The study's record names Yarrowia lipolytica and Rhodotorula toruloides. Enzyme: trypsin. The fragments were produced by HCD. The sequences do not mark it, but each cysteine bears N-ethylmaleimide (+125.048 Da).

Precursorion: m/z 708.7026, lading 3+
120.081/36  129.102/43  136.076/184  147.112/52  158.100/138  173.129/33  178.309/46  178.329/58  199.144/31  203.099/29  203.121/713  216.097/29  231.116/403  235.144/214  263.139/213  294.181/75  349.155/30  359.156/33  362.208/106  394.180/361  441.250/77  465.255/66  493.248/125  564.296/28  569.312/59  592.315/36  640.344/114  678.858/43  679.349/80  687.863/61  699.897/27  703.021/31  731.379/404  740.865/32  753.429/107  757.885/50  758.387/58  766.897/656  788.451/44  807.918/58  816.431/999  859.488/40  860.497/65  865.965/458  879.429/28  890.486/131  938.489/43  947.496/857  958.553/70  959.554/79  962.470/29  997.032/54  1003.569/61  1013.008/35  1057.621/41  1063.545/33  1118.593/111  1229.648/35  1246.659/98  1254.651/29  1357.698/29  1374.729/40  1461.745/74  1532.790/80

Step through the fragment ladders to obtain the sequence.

The precursor, m/z 708.7026 with charge state 3+, has neutral mass 2123.086 Da.

y ions: C-terminus first, starting mass water plus a proton (19.018):
y1 147.112: +128.094 = K
y2 294.181: +147.069 = F
y3 441.250: +147.069 = F
y4 569.312: +128.062 = Q
y5 640.344: +71.032 = A
y6 753.429: +113.085 = L/I
y7 890.486: +137.057 = H
y8 1003.569: +113.083 = L/I
y9 1118.593: +115.024 = D
y10 1246.659: +128.066 = Q
y11 1374.729: +128.070 = Q
y12 1461.745: +87.016 = S
y13 1532.790: +71.045 = A
From the last y ion up to MH+: 591.30 = a gap of unknown composition

From the N-terminus, the b series, with one proton (1.007) as its origin:
b2 231.116: +230.109 = a gap (could be E + T, or M + V, in either order)
b3 394.180: +163.064 = Y
b4 493.248: +99.068 = V
b5 592.315: +99.067 = V

The steps fix <gap 230.109>YVVASQQDLHLAQFFK, where a mass stands for residues that they leave open. Any L could be I.

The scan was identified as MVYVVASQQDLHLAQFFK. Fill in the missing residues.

The gap of 230.109 is MV, calculated 230.109.
The peptide's calculated mass is 2123.087 Da.

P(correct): 0.99
Identified fragments: y1 = 147.112, y2 = 294.181, y3 = 441.250, y4 = 569.312, y5 = 640.344, y6 = 753.429, y7 = 890.486, y8 = 1003.569, y9 = 1118.593, y10 = 1246.659, y11 = 1374.729, y11 2+ = 687.863, y12 = 1461.745, y12 2+ = 731.379, y13 = 1532.790, y13 2+ = 766.897, y14 2+ = 816.431, y15 2+ = 865.965, y16 2+ = 947.496, y17 2+ = 997.032, b2 = 231.116, b3 = 394.180, b4 = 493.248, b5 = 592.315, y1-H2O = 129.102, y11-NH3 = 1357.698, y11-H2O 2+ = 678.858, y11-NH3 2+ = 679.349, y13-H2O 2+ = 757.885, y13-NH3 2+ = 758.387, y14-NH3 2+ = 807.918, y16-H2O 2+ = 938.489, a2 = 203.121, a4 = 465.255, int(VV) = 199.144, int(SQ) = 216.097, int(VY-CO) = 235.144, int(VY) = 263.139, int(VYV) = 362.208, imm(F) = 120.081, imm(Y) = 136.076